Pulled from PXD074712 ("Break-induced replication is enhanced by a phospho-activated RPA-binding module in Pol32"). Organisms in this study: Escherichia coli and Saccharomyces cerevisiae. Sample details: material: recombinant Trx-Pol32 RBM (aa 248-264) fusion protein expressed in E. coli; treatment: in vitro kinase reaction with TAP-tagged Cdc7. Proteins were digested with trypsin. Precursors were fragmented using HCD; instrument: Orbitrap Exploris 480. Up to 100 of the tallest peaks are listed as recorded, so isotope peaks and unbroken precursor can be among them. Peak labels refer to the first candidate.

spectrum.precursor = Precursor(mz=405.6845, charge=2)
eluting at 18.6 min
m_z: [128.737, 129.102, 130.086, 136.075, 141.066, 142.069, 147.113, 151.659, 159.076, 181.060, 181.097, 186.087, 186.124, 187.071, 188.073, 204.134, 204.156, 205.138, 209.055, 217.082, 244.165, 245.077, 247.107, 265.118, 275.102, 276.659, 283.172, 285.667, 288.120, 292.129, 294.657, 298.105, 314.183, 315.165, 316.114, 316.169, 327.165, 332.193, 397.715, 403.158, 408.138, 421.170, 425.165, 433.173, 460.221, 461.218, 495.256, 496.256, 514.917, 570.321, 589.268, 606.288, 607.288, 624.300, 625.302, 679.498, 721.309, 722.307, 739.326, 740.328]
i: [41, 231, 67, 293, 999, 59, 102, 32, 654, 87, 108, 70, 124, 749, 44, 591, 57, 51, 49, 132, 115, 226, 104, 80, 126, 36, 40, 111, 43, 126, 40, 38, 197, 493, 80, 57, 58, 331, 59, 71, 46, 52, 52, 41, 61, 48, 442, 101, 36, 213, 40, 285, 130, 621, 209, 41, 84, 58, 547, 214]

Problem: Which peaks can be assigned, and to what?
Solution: 187.071 is b2, 159.076 is a2, 624.300 is y5, 204.134 is y2, 739.326 is y6, 315.165 is y3-NH3, 495.256 is y4, 332.193 is y3, 136.075 is immonium Y, 606.288 is y5-H2O, 129.102 is y1-H2O, 245.077 is int. DE, 740.328 is y6 M+1, 625.302 is y5 M+1, 314.183 is y3-H2O, 217.082 is int. DE-CO, 607.288 is y5-H2O M+1, 292.129 is int. YQ, 186.124 is y2-H2O, 147.113 is y1, 496.256 is y4 M+1, 721.309 is y6-H2O, 316.114 is b3, 403.158 is int. EYQ-H2O, 186.087 is int. QG, 130.086 is y1-NH3, 722.307 is y6-H2O M+1, 316.169 is y3-NH3 M+1, 421.170 is int. EYQ, 205.138 is y2 M+1, 408.138 is int. DEY, 188.073 is b2 M+1, 288.120 is a3, 298.105 is b3-H2O

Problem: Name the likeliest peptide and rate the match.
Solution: ADEYQGK (very strong, 99%)

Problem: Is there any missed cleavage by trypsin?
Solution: Zero.

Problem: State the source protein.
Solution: Thioredoxin 1 (trxA, P0AA27, Escherichia coli), residues 47 to 53.

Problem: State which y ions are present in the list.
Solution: y1, y2, y3, y4, y5 and y6.